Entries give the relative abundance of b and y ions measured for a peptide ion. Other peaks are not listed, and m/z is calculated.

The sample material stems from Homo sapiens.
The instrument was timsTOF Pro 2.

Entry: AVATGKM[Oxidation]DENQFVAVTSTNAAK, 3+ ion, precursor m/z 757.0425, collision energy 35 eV
- [403.2299]=7 = y4
- [481.2693]=42 = y10++
- [504.2776]=15 = y5
- [517.2346]=51 = b10++
- [581.2639]=41 = b11++
- [591.3097]=30 = y6
- [654.7981]=34 = b12++
- [692.3574]=18 = y7
- [704.3323]=53 = b13++
- [739.8508]=25 = b14++
- [740.3755]=46 = y14++
- [790.3763]=15 = b8
- [791.4258]=47 = y8
- [862.4629]=100 = y9
- [919.4189]=37 = b9
- [961.5313]=40 = y10
- [1014.4888]=30 = y19++
- [1033.4619]=54 = b10
- [1050.0073]=27 = y20++
- [1108.5997]=26 = y11
- [1161.5205]=24 = b11
- [1308.5889]=17 = b12

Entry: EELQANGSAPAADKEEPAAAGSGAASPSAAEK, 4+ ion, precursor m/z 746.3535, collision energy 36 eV
- [259.0925]=66 = b2
- [276.1554]=55 = y2
- [372.1765]=61 = b3
- [416.2140]=33 = y9++
- [505.2617]=48 = y5
- [516.7515]=90 = y12++
- [552.2700]=23 = y13++
- [571.2722]=18 = b5
- [602.3144]=57 = y6
- [623.3071]=11 = y15++
- [671.8335]=84 = y16++
- [685.3151]=46 = b6
- [689.3464]=63 = y7
- [742.3366]=33 = b7
- [760.3835]=100 = y8
- [820.8735]=44 = b16++
- [829.3687]=33 = b8
- [831.4207]=55 = y9
- [869.4000]=42 = b17++
- [888.4421]=66 = y10
- [900.4058]=37 = b9
- [904.9185]=90 = b18++
- [940.4371]=53 = b19++
- [975.4742]=25 = y11
- [1032.4956]=9 = y12
- [1042.0005]=44 = y23++
- [1047.9823]=48 = b22++
- [1068.4956]=29 = b11
- [1077.5192]=45 = y24++
- [1139.5327]=20 = b12
- [1174.5698]=19 = y14
- [1242.0858]=37 = y28++

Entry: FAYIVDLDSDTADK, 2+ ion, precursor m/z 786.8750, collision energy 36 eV
- [219.1128]=23 = b2
- [333.1768]=15 = y3
- [382.1761]=87 = b3
- [434.2245]=25 = y4
- [495.2602]=37 = b4
- [549.2515]=9 = y5
- [594.3286]=42 = b5
- [636.2835]=46 = y6
- [709.3555]=21 = b6
- [751.3104]=67 = y7
- [822.4396]=21 = b7
- [864.3945]=37 = y8
- [937.4666]=26 = b8
- [979.4214]=96 = y9
- [1078.4899]=100 = y10
- [1139.5255]=13 = b10
- [1191.5740]=35 = y11
- [1311.6104]=13 = b12
- [1354.6373]=28 = y12
- [1425.6744]=4 = y13

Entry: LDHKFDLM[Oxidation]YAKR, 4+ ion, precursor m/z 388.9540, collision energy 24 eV
- [303.2139]=64 = y2
- [342.6785]=24 = y5++
- [366.1772]=26 = b3
- [374.2510]=55 = y3
- [378.6874]=29 = b6++
- [399.2206]=30 = y6++
- [435.2294]=24 = b7++
- [530.2682]=41 = y8++
- [537.3143]=100 = y4
- [590.2788]=16 = b9++
- [594.3157]=36 = y9++
- [641.3406]=32 = b5
- [662.8452]=25 = y10++
- [684.3497]=29 = y5
- [756.3675]=20 = b6
- [797.4338]=13 = y6
- [869.4516]=12 = b7
- [912.4608]=14 = y7
- [1059.5292]=20 = y8

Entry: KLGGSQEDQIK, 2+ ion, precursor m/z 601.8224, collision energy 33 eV
- [260.1969]=45 = y2
- [356.2292]=40 = b4
- [388.2554]=45 = y3
- [503.2824]=24 = y4
- [632.3250]=31 = y5
- [700.3624]=27 = b7
- [760.3835]=37 = y6
- [815.3893]=31 = b8
- [847.4156]=38 = y7
- [904.4371]=23 = y8
- [943.4479]=57 = b9
- [961.4585]=100 = y9
- [1056.5320]=15 = b10
- [1074.5426]=53 = y10

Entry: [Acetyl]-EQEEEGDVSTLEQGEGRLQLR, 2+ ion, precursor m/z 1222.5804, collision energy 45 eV
- [288.2030]=65 = y2
- [558.2042]=69 = b4
- [687.2468]=49 = b5
- [1185.6334]=31 = y10
- [1259.5273]=30 = b11
- [1298.7175]=26 = y11
- [1399.7653]=100 = y12

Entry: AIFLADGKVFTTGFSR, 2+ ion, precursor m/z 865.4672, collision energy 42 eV
- [332.1969]=42 = b3
- [445.2809]=48 = b4
- [567.2885]=74 = y5
- [668.3362]=33 = y6
- [815.4046]=100 = y7
- [816.4614]=47 = b8
- [914.4730]=79 = y8
- [915.5298]=33 = b9
- [1042.5680]=43 = y9
- [1062.5983]=37 = b10
- [1099.5895]=27 = y10
- [1163.6459]=51 = b11
- [1285.6536]=45 = y12

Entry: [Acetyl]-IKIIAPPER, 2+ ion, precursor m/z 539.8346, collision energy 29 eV
- [284.1969]=46 = b2
- [397.2809]=31 = b3
- [401.2143]=9 = y3
- [498.2671]=46 = y4
- [510.3650]=10 = b4
- [569.3042]=52 = y5
- [581.4021]=5 = b5
- [682.3882]=96 = y6
- [795.4723]=100 = y7

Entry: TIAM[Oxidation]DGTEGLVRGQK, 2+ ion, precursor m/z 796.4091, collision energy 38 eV
- [286.1761]=79 = b3
- [700.4464]=48 = y6
- [757.4679]=79 = y7
- [1044.5796]=100 = y10
- [1159.6066]=24 = y11
- [1260.6252]=64 = b12

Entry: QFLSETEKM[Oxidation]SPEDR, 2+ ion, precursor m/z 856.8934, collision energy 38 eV
- [389.2183]=29 = b3
- [476.2504]=100 = b4
- [516.2413]=44 = y4
- [603.2733]=73 = y5
- [706.3406]=38 = b6
- [750.3087]=69 = y6
- [878.4036]=29 = y7
- [963.4782]=37 = b8
- [1007.4462]=48 = y8
- [1108.4939]=49 = y9
- [1423.6410]=56 = b12

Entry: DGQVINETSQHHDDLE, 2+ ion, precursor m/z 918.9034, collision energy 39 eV
- [261.1445]=9 = y2
- [301.1143]=86 = b3
- [376.1714]=9 = y3
- [400.1827]=100 = b4
- [491.1984]=7 = y4
- [513.2667]=49 = b5
- [627.3097]=17 = b6
- [628.2573]=23 = y5
- [756.3522]=22 = b7
- [765.3162]=44 = y6
- [857.4000]=19 = b8
- [893.3748]=8 = y7
- [944.4319]=5 = b9
- [980.4068]=26 = y8
- [1072.4906]=6 = b10
- [1081.4545]=42 = y9
- [1209.5494]=7 = b11
- [1210.4971]=28 = y10
- [1324.5400]=39 = y11
- [1346.6084]=6 = b12
- [1437.6240]=21 = y12
- [1461.6353]=4 = b13
- [1536.6925]=10 = y13
- [1576.6622]=7 = b14
- [1664.7511]=1 = y14

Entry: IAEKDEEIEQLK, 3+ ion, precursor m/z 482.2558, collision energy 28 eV
- [260.1969]=21 = y2
- [388.2554]=14 = y3
- [442.2660]=20 = b4
- [464.7347]=24 = b8++
- [517.2980]=37 = y4
- [557.2930]=19 = b5
- [566.2982]=23 = y9++
- [630.3821]=28 = y5
- [630.8195]=47 = y10++
- [649.8273]=26 = b11++
- [666.3381]=100 = y11++
- [686.3356]=20 = b6
- [759.4247]=27 = y6
- [815.3781]=28 = b7
- [888.4673]=16 = y7
- [928.4622]=13 = b8
- [1003.4942]=38 = y8
- [1131.5892]=14 = y9
- [1185.5634]=7 = b10

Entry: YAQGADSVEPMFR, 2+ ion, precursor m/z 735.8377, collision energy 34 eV
- [235.1077]=48 = b2
- [322.1874]=43 = y2
- [363.1663]=77 = b3
- [420.1878]=37 = b4
- [491.2249]=23 = b5
- [550.2806]=65 = y4
- [606.2518]=84 = b6
- [679.3232]=69 = y5
- [693.2839]=30 = b7
- [778.3916]=58 = y6
- [792.3522]=25 = b8
- [865.4236]=82 = y7
- [921.3948]=87 = b9
- [980.4506]=100 = y8
- [1018.4476]=14 = b10
- [1051.4877]=25 = y9
- [1108.5092]=65 = y10
- [1149.4882]=15 = b11
- [1236.5677]=40 = y11
- [1296.5565]=9 = b12
- [1307.6049]=16 = y12

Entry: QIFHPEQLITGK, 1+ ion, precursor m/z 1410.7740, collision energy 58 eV
- [389.2183]=100 = b3
- [418.2660]=66 = y4
- [526.2772]=77 = b4
- [659.4086]=14 = y6
- [752.3726]=67 = b6
- [788.4512]=59 = y7
- [880.4312]=47 = b7
- [885.5040]=100 = y8
- [993.5153]=38 = b8
- [1022.5629]=26 = y9
- [1106.5994]=28 = b9
- [1169.6313]=76 = y10
- [1207.6470]=60 = b10
- [1282.7155]=56 = y11